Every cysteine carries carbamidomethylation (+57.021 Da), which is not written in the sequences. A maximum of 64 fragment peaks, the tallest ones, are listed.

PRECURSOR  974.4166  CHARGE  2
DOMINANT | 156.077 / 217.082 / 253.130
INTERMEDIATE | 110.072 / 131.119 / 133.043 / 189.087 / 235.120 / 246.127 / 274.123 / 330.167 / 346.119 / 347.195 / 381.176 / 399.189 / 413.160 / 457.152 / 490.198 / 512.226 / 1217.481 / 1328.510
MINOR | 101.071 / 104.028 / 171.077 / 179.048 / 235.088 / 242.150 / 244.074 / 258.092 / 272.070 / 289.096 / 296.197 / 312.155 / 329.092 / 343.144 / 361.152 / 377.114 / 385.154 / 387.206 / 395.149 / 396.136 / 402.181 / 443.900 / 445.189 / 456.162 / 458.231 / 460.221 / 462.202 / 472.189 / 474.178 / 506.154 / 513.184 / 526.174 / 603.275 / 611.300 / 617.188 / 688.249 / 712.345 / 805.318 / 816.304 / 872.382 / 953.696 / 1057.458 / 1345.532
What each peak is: 156.077 y1 | 253.130 y2 | 413.160 y3 | 512.226 y4 | 611.300 y5 | 712.345 y6 | 872.382 y7 | 1057.458 y9 | 1217.481 y10 | 1345.532 y11 | 217.082 b2 | 330.167 b3 | 490.198 b4 | 603.275 b5 | 235.120 y2-18 | 395.149 y3-18 | 1328.510 y11-17 | 312.155 b3-18 | 472.189 b4-18 | 189.087 a2 | 462.202 a4 | 242.150 int IQ | 246.127 int LC-28 | 258.092 int CP | 274.123 int LC | 289.096 int QC | 343.144 int CTV-18 | 346.119 int QCG | 361.152 int CTV | 387.206 int LCI | 402.181 int CIQ | 460.221 int CTVV | 474.178 int QCGQ | 101.071 imm Q | 110.072 imm H | 133.043 imm C(cam)
Assignment: SELCIQCGQCTVVCPH
Conf.: 99%
Not ruled out: none
Modifications: only the fixed ones
Molecular formula: C77H126N24O27S4
Precursor mass error: +4.1 ppm
Explained intensity: 80%
Bond coverage: 13 of 15
Precursor neutral mass: 1946.819 Da

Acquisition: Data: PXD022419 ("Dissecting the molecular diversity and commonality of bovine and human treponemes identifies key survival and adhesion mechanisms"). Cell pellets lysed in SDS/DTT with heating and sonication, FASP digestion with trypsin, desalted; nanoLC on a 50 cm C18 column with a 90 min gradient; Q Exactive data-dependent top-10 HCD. Recorded for this sample: material: cell pellet. The sample was digested using trypsin. The data come from Q Exactive.